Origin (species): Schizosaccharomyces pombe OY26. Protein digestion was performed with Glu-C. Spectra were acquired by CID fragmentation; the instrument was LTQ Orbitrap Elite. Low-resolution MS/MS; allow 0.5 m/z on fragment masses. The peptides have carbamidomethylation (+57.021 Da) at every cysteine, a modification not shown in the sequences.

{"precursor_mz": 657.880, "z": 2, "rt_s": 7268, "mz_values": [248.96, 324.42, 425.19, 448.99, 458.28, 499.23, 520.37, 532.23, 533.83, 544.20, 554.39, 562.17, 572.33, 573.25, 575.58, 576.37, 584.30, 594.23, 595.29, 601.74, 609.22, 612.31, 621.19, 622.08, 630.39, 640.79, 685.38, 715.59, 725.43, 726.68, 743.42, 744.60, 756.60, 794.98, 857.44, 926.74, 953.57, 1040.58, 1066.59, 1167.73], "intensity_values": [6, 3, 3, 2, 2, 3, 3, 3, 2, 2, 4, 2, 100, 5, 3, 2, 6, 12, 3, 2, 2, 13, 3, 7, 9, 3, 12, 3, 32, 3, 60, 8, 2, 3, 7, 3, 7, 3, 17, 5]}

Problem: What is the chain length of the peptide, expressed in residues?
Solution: It contains 13 residues.

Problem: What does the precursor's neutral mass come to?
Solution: From (m/z − 1.00728) × 2 we get 1313.745 Da.

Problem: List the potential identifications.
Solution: TGLSVTAIPIITE, 0.99

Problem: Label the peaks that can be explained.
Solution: 248.96 [y2], 572.33 [y5], 685.38 [y6], 857.44 [y8], 458.28 [b5], 630.39 [b7], 743.42 [b8], 953.57 [b10], 1066.59 [b11], 1167.73 [b12], 554.39 [y5-H2O], 612.31 [b7-H2O], 725.43 [b8-H2O], 573.25 [y5 M+1], 744.60 [b8 M+1]

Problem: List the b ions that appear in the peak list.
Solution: b5, b7, b8, b10, b11 and b12.

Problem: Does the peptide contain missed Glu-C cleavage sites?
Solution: Missed cleavages: none.

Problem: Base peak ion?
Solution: m/z 572.33 is assigned as y5, that is, the last 5 residues (PIITE), charge 1+.

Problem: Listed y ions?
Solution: y2, y5, y6 and y8.